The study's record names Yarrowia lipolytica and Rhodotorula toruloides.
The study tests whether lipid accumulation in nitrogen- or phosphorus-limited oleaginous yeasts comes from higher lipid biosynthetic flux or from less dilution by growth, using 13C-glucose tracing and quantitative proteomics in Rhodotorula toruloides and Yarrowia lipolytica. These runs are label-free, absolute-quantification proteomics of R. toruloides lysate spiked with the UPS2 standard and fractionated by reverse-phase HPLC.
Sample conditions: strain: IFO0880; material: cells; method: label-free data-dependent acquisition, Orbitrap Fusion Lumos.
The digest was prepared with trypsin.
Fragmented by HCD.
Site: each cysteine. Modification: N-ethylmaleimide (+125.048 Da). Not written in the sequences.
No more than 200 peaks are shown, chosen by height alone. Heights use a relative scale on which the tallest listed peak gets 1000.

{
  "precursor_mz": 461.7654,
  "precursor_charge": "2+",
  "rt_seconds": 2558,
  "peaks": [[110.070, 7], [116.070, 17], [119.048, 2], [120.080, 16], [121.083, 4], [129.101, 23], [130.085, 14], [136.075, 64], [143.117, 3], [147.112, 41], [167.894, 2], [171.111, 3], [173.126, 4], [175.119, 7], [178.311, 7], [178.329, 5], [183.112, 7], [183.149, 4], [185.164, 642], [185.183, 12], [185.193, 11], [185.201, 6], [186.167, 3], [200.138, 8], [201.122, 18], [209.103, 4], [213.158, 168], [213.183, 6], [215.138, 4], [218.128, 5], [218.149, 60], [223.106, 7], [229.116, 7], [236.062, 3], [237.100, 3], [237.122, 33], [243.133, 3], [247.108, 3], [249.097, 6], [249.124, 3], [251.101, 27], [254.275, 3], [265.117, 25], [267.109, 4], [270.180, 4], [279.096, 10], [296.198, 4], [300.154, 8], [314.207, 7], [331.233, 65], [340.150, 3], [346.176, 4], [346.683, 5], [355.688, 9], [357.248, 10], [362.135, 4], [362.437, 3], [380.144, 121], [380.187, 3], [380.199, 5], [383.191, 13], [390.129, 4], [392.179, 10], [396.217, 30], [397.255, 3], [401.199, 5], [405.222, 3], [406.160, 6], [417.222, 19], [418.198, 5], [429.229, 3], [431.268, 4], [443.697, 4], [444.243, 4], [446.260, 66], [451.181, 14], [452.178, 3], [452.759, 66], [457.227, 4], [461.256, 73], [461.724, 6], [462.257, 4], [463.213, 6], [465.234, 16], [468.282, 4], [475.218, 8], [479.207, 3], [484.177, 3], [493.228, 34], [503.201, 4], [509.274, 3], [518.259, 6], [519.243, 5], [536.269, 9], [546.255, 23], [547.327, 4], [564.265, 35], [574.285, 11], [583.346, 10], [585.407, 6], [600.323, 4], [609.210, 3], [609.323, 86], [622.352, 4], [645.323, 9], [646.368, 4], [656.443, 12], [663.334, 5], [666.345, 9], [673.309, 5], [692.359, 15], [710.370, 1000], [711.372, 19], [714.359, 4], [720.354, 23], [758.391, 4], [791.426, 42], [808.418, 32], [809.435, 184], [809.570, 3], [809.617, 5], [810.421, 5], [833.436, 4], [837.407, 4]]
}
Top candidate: LVTYDLAK, 0.99
Intensity explained: 82%; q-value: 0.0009; Measured neutral mass: 921.516 Da
Matched peaks: y1 = 147.11; y2 = 218.15; y3 = 331.23; y4 = 446.26; y5 = 609.32; y6 = 710.37; y6++ = 355.69; y7 = 809.44; y7++ = 405.22; b2 = 213.16; b3 = 314.21; y1-H2O = 129.10; y1-NH3 = 130.09; y2-H2O = 200.14; y2-NH3 = 201.12; y4-NH3 = 429.23; y6-H2O = 692.36; y6-H2O++ = 346.68; y7-H2O = 791.43; y7-H2O++ = 396.22; b3-H2O = 296.20; b5-H2O = 574.29; a2 = 185.16; parent-H2O++ = 452.76; internal DL = 229.12; internal TY-CO = 237.12; internal TY-H2O = 247.11; internal YD-CO = 251.10; internal TY = 265.12; internal YD = 279.10; internal DLA = 300.15; internal TYD-H2O = 362.14; internal TYD = 380.14; internal YDL = 392.18; internal YDLA = 463.21; internal TYDL = 493.23; imm(Y) = 136.08; y6 M+1 = 711.37